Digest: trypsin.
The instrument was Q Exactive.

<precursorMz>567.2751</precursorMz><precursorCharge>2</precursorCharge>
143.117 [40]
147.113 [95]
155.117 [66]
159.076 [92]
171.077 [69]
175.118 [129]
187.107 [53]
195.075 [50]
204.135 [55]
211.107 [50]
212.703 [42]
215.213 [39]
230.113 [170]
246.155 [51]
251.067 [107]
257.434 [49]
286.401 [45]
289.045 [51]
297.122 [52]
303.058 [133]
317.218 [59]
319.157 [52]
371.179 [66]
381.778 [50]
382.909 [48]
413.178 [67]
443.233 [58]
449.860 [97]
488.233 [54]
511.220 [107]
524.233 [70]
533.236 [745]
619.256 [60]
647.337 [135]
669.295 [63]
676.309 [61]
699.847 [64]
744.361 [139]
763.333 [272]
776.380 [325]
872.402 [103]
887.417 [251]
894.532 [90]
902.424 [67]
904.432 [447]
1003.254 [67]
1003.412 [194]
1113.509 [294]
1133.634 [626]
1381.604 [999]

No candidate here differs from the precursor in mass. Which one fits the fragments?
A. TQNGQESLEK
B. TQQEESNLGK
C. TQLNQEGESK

TQQEESNLGK, candidate B. b and y ions matched to peaks: 3 for A, 7 for B and 3 for C.

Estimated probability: 0.99
Assignments:
  147.113 y1
  204.135 y2
  317.218 y3
  647.337 y6
  776.380 y7
  904.432 y8
  230.113 b2
  187.107 y2-NH3
  887.417 y8-NH3